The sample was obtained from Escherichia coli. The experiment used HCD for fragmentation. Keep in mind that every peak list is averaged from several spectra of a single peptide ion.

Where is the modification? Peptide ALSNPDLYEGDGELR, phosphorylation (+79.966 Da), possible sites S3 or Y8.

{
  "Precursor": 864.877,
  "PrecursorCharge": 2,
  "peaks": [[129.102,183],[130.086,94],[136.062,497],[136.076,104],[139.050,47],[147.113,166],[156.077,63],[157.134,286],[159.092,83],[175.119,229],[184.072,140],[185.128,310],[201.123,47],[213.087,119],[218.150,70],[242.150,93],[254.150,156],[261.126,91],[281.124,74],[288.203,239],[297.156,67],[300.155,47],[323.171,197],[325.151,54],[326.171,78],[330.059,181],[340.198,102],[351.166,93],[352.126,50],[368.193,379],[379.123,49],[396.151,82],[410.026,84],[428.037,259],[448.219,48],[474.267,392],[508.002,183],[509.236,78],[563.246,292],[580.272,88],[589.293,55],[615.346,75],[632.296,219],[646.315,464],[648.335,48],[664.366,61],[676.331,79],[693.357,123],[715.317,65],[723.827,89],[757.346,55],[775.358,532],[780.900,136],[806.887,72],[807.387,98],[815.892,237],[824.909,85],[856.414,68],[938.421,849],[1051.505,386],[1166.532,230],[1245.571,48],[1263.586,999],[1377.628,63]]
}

The modification is on S3: ALS[Phospho]NPDLYEGDGELR. Ion evidence (y8 at 938.421, y9 at 1051.505 and y11 at 1263.586) fits S3, not Y8.

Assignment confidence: very strong, 99%
Peak labels: 136.076 (imm. Y), 157.134 (a2), 175.119 (y1), 185.128 (b2), 213.087 (internal PD), 254.150 (b3-H3PO4), 288.203 (y2), 300.155 (internal GEL), 326.171 (internal PDL), 352.126 (b3), 368.193 (b4-H3PO4), 474.267 (y4), 580.272 (b6-H3PO4), 589.293 (y5), 632.296 (y11++), 646.315 (y6), 693.357 (b7-H3PO4), 723.827 (y13-H3PO4++), 757.346 (y7-H2O), 775.358 (y7), 815.892 (p-H3PO4++), 856.414 (b8-H3PO4), 938.421 (y8), 1051.505 (y9), 1166.532 (y10), 1245.571 (y11-H2O), 1263.586 (y11), 1377.628 (y12)